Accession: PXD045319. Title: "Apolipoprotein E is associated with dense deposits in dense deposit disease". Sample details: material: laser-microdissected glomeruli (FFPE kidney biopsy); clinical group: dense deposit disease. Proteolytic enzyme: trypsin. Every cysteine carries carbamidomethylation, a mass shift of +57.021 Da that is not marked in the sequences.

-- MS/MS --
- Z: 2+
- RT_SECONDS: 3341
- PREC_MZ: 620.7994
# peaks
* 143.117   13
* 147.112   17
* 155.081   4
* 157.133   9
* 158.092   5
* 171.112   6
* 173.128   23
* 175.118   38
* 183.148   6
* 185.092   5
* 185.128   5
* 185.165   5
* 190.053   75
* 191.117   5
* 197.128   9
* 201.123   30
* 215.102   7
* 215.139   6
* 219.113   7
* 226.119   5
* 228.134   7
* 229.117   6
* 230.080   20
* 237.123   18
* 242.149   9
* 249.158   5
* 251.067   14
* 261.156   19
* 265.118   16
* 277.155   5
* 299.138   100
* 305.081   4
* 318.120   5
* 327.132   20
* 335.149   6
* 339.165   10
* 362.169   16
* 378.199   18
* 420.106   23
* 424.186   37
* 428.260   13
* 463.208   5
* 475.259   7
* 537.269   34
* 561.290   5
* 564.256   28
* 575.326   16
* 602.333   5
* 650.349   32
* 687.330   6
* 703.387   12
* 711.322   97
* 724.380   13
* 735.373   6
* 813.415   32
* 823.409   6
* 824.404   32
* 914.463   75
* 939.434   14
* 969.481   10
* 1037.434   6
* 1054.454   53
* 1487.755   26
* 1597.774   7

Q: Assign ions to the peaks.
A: 299.138 [a2], 914.463 [y7], 424.186 [y3], 537.269 [y4], 650.349 [y5], 813.415 [y6], 327.132 [b2], 261.156 [y2], 378.199 [int. TYL], 147.112 [y1]

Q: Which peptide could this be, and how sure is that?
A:
  YYTYLIM(diox)NK [high]

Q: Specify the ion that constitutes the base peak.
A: The peak at m/z 299.138 comes from a2, that is, the first 2 residues (YY), charge 1+, minus CO.

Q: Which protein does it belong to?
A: Complement C3 (C3, P01024), residues 489 to 497.

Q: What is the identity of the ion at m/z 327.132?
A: The ion observed at m/z 327.132 is b2. It represents the first 2 residues (YY), charge 1+.

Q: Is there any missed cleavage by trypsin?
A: No site was missed.